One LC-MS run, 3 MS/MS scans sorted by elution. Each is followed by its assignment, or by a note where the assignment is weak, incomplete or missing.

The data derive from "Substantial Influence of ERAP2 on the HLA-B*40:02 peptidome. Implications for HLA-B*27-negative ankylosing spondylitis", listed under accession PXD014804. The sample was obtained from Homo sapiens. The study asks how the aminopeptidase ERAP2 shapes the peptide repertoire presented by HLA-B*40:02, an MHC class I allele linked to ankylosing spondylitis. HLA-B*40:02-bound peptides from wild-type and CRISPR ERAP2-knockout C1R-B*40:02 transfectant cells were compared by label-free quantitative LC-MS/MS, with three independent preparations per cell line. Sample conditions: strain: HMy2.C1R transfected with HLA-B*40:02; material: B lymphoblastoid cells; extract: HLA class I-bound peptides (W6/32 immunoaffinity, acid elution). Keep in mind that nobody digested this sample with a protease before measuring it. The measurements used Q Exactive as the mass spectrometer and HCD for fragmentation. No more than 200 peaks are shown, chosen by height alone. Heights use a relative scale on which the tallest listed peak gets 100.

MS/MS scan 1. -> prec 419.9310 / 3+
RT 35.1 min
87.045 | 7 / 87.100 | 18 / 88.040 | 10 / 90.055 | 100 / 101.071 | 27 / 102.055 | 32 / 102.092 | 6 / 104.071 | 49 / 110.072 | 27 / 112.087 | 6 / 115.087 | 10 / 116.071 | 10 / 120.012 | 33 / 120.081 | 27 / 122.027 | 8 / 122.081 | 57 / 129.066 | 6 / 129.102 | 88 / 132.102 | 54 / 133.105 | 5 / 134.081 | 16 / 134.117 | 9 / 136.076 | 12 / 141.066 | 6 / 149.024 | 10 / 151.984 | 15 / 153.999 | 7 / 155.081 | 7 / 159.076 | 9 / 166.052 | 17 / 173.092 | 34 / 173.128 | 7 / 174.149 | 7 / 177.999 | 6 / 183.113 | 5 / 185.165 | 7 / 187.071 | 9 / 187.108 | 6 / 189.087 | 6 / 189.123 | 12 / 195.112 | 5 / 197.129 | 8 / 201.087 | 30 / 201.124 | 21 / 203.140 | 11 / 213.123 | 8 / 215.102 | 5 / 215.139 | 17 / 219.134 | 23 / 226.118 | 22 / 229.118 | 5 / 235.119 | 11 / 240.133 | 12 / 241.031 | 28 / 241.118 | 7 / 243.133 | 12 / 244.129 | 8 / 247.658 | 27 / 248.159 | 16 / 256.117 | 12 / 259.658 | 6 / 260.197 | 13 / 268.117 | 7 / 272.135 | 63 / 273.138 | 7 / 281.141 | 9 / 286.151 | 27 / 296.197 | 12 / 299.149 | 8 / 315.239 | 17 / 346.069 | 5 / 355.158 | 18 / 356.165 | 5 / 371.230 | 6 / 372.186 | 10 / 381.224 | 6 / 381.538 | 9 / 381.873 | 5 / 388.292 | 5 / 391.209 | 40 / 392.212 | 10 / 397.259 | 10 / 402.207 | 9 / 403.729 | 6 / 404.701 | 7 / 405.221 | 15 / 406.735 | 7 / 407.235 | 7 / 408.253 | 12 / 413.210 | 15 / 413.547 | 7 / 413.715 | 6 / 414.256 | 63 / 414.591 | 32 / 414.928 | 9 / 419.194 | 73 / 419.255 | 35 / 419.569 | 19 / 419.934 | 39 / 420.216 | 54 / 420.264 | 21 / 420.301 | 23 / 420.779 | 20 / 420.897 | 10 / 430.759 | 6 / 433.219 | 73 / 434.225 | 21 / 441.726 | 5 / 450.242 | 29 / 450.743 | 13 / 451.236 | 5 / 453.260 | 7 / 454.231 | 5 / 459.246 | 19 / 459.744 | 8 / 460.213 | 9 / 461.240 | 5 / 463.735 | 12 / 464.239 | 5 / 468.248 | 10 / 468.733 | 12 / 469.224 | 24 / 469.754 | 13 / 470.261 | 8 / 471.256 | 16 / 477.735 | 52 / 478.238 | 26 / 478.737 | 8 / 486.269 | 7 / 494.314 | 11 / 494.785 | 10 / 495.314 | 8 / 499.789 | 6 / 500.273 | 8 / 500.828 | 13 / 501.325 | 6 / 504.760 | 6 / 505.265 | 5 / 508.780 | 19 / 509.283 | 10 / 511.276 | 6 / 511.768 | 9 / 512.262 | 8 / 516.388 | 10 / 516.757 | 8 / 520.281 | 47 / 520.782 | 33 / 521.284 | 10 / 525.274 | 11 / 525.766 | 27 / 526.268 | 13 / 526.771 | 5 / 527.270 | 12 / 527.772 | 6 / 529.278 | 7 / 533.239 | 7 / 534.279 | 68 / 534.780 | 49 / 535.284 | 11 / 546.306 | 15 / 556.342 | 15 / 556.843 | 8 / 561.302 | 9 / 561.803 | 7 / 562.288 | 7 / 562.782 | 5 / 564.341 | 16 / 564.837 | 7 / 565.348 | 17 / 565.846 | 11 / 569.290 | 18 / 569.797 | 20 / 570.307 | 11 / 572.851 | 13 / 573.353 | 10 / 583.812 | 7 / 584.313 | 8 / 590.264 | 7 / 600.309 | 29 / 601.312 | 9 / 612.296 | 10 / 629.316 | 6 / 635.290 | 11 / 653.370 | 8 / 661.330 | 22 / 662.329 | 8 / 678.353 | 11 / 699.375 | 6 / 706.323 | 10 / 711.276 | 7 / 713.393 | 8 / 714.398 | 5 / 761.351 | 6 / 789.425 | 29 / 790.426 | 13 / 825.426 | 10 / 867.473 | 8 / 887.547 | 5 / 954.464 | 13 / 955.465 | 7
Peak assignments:
m/z 132.102: y(1) +L
m/z 260.197: y(2) +K
m/z 388.292: y(3) +K
m/z 516.388: y(4) +K
m/z 315.239: y(5) 2+ +L
m/z 500.828: y(8) 2+ +IEE
m/z 565.348: y(9) 2+ +E
m/z 371.230: b(3) +KEI
m/z 500.273: b(4) +E
m/z 629.316: b(5) +E
m/z 556.342: y(9)-H2O 2+
m/z 240.133: b(2)-H2O
m/z 241.118: b(2)-NH3
m/z 414.256: prec-NH3 3+
m/z 419.934: prec 3+
m/z 102.055: imm(E)
m/z 133.105: y(1) 13C
m/z 414.591: prec-NH3 3+ 13C
m/z 414.928: prec-NH3 3+ 13C2
m/z 501.325: y(8) 2+ 13C
m/z 556.843: y(9)-H2O 2+ 13C
m/z 565.846: y(9) 2+ 13C
Call: KEIEELKKKL, 90%
Modified residues: none
Chemical formula: C57H104N14O17
Bond coverage: 9 of 9
Taxon: Homo sapiens
Observed mass: 1256.771 Da

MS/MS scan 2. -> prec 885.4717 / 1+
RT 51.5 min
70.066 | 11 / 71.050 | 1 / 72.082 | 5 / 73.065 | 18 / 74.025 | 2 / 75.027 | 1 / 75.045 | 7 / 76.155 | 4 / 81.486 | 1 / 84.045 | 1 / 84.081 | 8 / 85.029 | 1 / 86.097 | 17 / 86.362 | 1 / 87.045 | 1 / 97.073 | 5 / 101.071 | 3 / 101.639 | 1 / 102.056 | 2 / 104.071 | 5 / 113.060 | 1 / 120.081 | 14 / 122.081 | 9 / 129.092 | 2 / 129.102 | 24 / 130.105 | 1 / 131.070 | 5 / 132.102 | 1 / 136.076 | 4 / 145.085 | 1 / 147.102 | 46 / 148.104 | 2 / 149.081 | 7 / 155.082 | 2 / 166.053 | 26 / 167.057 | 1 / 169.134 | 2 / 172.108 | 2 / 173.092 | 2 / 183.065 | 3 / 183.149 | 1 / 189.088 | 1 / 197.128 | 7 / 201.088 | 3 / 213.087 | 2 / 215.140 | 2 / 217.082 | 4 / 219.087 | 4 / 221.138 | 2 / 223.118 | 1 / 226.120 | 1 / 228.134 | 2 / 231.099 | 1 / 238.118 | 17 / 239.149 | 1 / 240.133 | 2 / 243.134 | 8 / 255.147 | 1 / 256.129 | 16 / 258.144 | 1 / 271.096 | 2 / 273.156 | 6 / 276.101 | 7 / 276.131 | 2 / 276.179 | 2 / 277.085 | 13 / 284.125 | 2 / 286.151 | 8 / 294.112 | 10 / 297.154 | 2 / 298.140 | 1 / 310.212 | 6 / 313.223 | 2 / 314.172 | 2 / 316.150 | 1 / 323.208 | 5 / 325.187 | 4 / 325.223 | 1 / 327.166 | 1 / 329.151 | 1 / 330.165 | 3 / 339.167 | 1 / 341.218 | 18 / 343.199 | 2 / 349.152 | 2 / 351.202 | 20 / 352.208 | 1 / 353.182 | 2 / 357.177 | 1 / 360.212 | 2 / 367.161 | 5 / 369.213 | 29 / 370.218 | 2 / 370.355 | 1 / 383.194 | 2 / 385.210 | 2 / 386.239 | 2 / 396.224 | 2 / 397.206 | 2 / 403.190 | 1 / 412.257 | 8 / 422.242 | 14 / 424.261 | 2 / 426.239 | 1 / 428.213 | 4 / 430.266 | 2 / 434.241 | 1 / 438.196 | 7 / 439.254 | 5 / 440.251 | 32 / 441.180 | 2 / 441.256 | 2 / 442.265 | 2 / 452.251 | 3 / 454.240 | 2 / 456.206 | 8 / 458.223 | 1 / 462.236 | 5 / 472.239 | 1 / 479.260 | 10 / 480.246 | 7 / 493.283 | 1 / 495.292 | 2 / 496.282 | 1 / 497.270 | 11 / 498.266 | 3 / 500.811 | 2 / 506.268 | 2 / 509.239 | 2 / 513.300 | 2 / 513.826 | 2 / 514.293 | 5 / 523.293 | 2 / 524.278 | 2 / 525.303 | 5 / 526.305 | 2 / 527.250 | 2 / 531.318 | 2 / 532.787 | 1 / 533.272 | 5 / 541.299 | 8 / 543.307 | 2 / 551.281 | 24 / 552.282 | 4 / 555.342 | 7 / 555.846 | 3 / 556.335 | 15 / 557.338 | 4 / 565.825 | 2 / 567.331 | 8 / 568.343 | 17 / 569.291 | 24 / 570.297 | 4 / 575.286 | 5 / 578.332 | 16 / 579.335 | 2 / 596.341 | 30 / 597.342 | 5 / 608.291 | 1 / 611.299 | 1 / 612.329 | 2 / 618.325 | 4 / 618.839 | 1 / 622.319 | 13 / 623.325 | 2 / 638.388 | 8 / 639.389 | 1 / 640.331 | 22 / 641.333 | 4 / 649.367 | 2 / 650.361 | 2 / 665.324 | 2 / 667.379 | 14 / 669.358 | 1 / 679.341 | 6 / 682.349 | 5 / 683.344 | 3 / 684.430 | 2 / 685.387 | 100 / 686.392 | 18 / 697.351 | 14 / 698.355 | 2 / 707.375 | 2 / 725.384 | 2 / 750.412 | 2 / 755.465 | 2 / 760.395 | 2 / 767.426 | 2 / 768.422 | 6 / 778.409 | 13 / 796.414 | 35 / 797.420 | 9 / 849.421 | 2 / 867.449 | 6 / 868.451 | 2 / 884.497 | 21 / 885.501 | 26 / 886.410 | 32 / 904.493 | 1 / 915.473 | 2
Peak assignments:
m/z 430.266: y(5)
m/z 155.082: b(2) +PG
m/z 256.129: b(3) +T
m/z 456.206: b(5) +EA
m/z 569.291: b(6) +I
m/z 640.331: b(7) +A
m/z 697.351: b(8) +G
m/z 796.414: b(9) +V
m/z 612.329: y(7)-H2O
m/z 438.196: b(5)-H2O
m/z 551.281: b(6)-H2O
m/z 622.319: b(7)-H2O
m/z 679.341: b(8)-H2O
m/z 778.409: b(9)-H2O
m/z 228.134: a(3)
m/z 428.213: a(5)
m/z 541.299: a(6)
m/z 669.358: a(8)
m/z 768.422: a(9)
m/z 867.449: prec-H2O
m/z 314.172: internal-EAI
m/z 341.218: internal-IAGV
m/z 385.210: internal-EAIA
m/z 70.066: imm(P)
m/z 72.082: imm(V)
m/z 84.045: imm(E-H2O)
m/z 86.097: imm(L/I)
m/z 102.056: imm(E)
m/z 552.282: b(6)-H2O 13C
m/z 570.297: b(6) 13C
m/z 623.325: b(7)-H2O 13C
m/z 641.333: b(7) 13C
m/z 698.355: b(8) 13C
m/z 797.420: b(9) 13C
m/z 868.451: prec-H2O 13C
Call: PGTEAIAGVA, 60% / AEPGTIAGVA, 30%
The fragments do not clearly separate these candidates.
Observed mass: 884.464 Da

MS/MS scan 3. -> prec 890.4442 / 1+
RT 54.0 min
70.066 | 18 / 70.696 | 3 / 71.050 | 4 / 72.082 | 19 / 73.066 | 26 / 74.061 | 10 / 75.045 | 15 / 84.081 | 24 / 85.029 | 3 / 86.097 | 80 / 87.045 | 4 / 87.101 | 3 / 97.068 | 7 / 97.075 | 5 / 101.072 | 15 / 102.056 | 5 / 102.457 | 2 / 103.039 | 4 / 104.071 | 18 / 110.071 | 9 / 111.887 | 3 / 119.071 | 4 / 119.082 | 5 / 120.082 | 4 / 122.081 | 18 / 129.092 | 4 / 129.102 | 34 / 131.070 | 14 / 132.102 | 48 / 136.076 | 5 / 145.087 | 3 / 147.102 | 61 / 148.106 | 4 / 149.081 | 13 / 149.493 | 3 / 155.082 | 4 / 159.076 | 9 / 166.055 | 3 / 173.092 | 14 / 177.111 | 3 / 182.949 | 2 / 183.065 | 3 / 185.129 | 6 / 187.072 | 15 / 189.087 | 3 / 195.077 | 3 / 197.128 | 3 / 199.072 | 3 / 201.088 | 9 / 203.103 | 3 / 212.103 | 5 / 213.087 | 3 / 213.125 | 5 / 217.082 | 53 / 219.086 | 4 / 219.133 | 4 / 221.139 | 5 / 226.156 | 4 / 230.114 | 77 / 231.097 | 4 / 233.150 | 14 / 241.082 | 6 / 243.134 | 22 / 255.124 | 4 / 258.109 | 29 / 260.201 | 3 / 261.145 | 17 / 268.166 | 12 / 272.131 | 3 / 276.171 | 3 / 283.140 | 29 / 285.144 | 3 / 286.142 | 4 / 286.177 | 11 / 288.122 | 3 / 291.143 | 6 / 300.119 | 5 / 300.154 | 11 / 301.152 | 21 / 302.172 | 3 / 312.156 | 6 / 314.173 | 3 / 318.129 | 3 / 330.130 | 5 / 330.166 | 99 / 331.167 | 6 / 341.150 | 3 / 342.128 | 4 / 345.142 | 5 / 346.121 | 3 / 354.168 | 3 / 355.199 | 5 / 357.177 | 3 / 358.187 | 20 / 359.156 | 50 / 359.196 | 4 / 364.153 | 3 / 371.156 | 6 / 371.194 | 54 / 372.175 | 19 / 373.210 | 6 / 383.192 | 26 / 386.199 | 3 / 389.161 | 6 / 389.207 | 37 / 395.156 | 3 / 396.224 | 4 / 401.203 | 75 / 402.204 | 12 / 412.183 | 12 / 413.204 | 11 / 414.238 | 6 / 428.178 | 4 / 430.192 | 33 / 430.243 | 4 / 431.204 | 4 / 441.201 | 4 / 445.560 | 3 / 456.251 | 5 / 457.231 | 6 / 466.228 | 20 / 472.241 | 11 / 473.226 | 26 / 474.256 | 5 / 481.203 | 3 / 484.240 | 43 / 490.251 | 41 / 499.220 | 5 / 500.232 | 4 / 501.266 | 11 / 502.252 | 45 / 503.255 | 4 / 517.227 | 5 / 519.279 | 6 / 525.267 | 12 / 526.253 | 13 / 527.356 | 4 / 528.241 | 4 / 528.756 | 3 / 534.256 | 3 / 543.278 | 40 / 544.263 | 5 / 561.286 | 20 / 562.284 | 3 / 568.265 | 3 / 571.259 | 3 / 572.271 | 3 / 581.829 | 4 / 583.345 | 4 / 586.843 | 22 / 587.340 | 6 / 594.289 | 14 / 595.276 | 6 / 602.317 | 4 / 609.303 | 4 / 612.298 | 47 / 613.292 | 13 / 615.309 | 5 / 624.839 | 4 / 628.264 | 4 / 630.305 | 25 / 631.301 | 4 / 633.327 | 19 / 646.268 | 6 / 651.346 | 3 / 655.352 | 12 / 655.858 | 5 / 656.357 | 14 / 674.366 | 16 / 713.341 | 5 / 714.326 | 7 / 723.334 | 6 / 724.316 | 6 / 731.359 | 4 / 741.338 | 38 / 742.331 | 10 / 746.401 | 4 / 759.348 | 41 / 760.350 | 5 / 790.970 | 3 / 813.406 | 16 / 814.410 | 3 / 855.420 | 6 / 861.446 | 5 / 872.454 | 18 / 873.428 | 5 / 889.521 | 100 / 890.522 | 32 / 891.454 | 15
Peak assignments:
m/z 132.102: y(1) +L
m/z 261.145: y(2) +E
m/z 389.207: y(3) +Q
m/z 490.251: y(4) +T
m/z 561.286: y(5) +A
m/z 674.366: y(6) +I
m/z 217.082: b(2) +SE
m/z 330.166: b(3) +I
m/z 401.203: b(4) +A
m/z 502.252: b(5) +T
m/z 630.305: b(6) +Q
m/z 759.348: b(7) +E
m/z 243.134: y(2)-H2O
m/z 371.194: y(3)-H2O
m/z 472.241: y(4)-H2O
m/z 473.226: y(4)-NH3
m/z 543.278: y(5)-H2O
m/z 544.263: y(5)-NH3
m/z 656.357: y(6)-H2O
m/z 383.192: b(4)-H2O
m/z 484.240: b(5)-H2O
m/z 612.298: b(6)-H2O
m/z 741.338: b(7)-H2O
m/z 742.331: b(7)-NH3
m/z 189.087: a(2)
m/z 302.172: a(3)
m/z 373.210: a(4)
m/z 474.256: a(5)
m/z 602.317: a(6)
m/z 731.359: a(7)
m/z 873.428: prec-NH3
m/z 155.082: internal-AT-H2O
m/z 173.092: internal-AT
m/z 185.129: internal-IA
m/z 212.103: internal-TQ-H2O
m/z 230.114: internal-TQ
m/z 258.109: internal-QE
m/z 268.166: internal-IAT-H2O
m/z 283.140: internal-ATQ-H2O
m/z 286.177: internal-IAT
m/z 301.152: internal-ATQ
m/z 314.173: internal-EIA
m/z 359.156: internal-TQE
m/z 414.238: internal-IATQ
m/z 430.192: internal-ATQE
m/z 74.061: imm(T)
m/z 86.097: imm(L/I)
m/z 101.072: imm(Q)
m/z 102.056: imm(E)
m/z 87.101: imm(L/I) 13C
m/z 331.167: b(3) 13C
m/z 402.204: b(4) 13C
m/z 503.255: b(5) 13C
m/z 760.350: b(7) 13C
Call: SEIATQEL, 99%
Modified residues: none
Chemical formula: C37H63N9O16
Bond coverage: 6 of 7
Taxon: Homo sapiens
Observed mass: 889.437 Da